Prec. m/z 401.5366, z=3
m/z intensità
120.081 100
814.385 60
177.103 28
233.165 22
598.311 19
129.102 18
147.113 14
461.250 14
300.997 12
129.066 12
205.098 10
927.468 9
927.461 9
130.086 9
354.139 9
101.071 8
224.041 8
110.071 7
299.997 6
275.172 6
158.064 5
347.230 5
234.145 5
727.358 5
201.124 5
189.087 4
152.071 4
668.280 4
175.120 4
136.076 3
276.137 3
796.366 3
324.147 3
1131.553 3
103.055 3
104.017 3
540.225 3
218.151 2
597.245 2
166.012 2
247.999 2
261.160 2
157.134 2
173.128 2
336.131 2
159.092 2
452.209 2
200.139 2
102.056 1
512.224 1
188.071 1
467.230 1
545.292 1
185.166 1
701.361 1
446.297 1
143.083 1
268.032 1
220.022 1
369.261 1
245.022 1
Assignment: AGFISEHWGAK - high, 99%
Formula: C56H79N15O15; Calculated mass: 1201.5880 Da; Precursor error: -0.0 ppm; Backbone bonds with an ion: 10 of 10; From protein: Peptide methionine sulfoxide reductase MsrA (msrA, P54154); Location: 167-177; Precursor neutral mass: 1201.588 Da; Stretches of unproven order: none
Assignments: a2 at 101.071, imm(E) at 102.056, imm(H) at 110.071, imm(F) at 120.081, b2 at 129.066, y1-H2O at 129.102, y1-NH3 at 130.086, y1 at 147.113, imm(W) at 159.092, int GF-CO at 177.103, y2-H2O at 200.139, y2-NH3 at 201.124, int GF at 205.098, y2 at 218.151, int FI-CO at 233.165, int FI at 261.160, y3 at 275.172, b3 at 276.137, int HW at 324.147, int SEH-H2O at 336.131, int SEH at 354.139, int HWGA at 452.209, y4 at 461.250, int SEHW at 540.225, y5 at 598.311, y6 at 727.358, y7 at 814.385, y8 at 927.468, y10 at 1131.553

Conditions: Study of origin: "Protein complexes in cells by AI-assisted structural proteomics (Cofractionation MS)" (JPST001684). This sample is of Bacillus subtilis subsp. subtilis str. 168 origin. The peptides come from proteins digested with trypsin. Measurements were performed with Q Exactive as the instrument.